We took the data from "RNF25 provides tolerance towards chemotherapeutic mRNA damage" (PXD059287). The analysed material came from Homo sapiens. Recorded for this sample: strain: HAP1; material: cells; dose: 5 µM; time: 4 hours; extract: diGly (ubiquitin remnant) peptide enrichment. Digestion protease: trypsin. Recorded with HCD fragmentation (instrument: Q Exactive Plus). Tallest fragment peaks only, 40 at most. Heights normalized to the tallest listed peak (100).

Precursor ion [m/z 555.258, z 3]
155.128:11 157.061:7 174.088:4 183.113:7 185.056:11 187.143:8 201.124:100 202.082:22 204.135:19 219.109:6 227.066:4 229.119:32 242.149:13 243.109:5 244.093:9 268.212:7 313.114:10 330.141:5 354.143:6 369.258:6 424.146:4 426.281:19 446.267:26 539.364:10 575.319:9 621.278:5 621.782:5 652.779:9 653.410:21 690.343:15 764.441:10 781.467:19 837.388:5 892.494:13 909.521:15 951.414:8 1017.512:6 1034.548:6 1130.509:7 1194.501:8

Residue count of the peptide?
It contains 13 residues.

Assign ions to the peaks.
| m/z | ion |
|---|---|
| 204.135 | y2 +GK |
| 446.267 | y3 +K[GG] |
| 575.319 | y4 +E |
| 690.343 | y5 +D |
| 837.388 | y6 +M[Oxidation] |
| 951.414 | y7 +N |
| 1194.501 | y9 +DQ |
| 229.119 | b2 +DL |
| 1130.509 | y9-CH4SO |
| 652.779 | y10-H2O++ |
| 201.124 | a2 |
| 242.149 | internal IQ |
| 243.109 | internal QN |
| 244.093 | internal QD |

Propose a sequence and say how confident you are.
DLIQDQNM[Oxidation]DEK[GG]GK
Assignment confidence: firm
Runners-up: n/a

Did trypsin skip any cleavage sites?
The peptide contains none.

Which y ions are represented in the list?
y2, y3, y4, y5, y6, y7 and y9.